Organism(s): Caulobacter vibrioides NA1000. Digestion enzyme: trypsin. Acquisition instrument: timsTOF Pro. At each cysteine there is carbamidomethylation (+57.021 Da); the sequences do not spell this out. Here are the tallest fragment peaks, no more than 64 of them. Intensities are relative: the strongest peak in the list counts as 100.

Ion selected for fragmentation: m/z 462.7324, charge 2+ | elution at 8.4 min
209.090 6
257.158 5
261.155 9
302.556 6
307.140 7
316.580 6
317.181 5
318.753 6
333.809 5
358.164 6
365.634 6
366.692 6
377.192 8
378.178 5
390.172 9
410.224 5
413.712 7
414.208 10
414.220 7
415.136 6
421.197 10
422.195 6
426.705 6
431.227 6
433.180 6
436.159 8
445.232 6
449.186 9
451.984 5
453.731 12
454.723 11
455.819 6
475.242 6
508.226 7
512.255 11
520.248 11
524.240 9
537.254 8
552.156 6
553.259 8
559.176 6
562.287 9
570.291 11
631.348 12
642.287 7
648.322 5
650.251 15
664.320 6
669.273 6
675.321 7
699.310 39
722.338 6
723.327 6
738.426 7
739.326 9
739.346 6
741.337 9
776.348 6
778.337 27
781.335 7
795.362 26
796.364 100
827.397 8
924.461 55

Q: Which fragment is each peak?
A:
mz,ion
261.155,y(2)
642.287,y(5)
699.310,y(6)
796.364,y(7)
414.220,b(4)
664.320,b(6)
390.172,y(7)-17^2
453.731,precursor-18^2
924.461,precursor
449.186,int(PGMY)

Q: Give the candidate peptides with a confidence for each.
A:
1) KPGMYSNK (confidence 98%)

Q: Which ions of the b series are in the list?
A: b4 and b6.

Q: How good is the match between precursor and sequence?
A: Referenced to the computed m/z of 462.7340, the error is -3.5 ppm.

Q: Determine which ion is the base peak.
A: m/z 796.364 represents y(7), namely the last 7 residues (PGMYSNK), charge 1+.

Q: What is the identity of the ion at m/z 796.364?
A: The identity of the m/z 796.364 peak is y(7): the last 7 residues (PGMYSNK), charge 1+.